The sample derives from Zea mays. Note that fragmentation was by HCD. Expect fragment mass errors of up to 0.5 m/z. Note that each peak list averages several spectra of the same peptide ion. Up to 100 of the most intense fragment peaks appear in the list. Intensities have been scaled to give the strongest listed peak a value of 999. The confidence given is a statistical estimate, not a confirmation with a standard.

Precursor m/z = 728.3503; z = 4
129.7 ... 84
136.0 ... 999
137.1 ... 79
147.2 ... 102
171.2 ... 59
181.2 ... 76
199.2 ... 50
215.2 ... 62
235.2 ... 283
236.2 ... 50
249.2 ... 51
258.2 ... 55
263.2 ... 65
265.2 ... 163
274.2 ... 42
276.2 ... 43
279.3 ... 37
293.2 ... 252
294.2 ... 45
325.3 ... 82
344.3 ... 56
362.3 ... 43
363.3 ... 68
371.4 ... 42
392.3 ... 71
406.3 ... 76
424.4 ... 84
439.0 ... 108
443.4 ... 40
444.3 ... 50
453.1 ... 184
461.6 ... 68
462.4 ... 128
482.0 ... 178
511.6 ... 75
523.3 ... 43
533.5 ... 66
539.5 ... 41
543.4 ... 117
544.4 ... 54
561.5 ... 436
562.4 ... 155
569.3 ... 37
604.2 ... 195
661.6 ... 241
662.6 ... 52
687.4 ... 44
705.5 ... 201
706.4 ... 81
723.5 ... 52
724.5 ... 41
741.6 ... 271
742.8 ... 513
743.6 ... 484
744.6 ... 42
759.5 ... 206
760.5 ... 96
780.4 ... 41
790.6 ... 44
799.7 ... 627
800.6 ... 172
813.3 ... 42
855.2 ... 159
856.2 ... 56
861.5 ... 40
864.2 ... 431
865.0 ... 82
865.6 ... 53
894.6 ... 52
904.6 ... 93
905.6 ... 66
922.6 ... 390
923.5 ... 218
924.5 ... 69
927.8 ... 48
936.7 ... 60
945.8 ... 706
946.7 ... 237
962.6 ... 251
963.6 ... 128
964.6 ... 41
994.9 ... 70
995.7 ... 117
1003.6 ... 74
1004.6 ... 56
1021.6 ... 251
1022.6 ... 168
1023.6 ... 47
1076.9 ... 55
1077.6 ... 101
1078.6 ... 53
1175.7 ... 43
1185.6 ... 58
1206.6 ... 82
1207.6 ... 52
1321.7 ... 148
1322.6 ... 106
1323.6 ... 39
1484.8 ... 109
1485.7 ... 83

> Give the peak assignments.
136.0: Imm-Y
147.2: y1
235.2: b2
258.2: y2-H2O
274.2: b3-H2O
276.2: y2
363.3: y3
444.3: b5-H2O
462.4: b5
482.0: y9^2+
539.5: y10^2+
543.4: b6-H2O
544.4: b6-H2O iso1
561.5: b6
562.4: b6 iso1
661.6: y12^2+
687.4: y7-H2O
705.5: y7
706.4: y7 iso1
741.6: b8-H2O
742.8: y13^2+
759.5: b8
760.5: b8 iso1
799.7: y14^2+
855.2: y15-H2O^2+
861.5: y8
864.2: y15^2+
894.6: a9
904.6: b9-H2O
905.6: b9-H2O iso1
922.6: b9
923.5: b9 iso1
945.8: y16^2+
962.6: y9
963.6: y9 iso1
1003.6: b10-H2O
1004.6: b10-H2O iso1
1021.6: b10
1022.6: b10 iso1
1077.6: y10
1078.6: y10 iso1
1175.7: y20^2+
1206.6: y11
1207.6: y11 iso1
1321.7: y12
1322.6: y12 iso1
1484.8: y13
1485.7: y13 iso1

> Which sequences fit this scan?
HPGVAVPTYVYELYDEDTRPGSTSEK
Posterior probability: 0.99

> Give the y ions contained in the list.
y1, y2, y3, y7, y8, y9, y10, y11, y12, y13, y14, y15, y16 and y20.

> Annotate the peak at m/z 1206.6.
Peak m/z 1206.6 -> y11: the last 11 residues (EDTRPGSTSEK), charge 1+.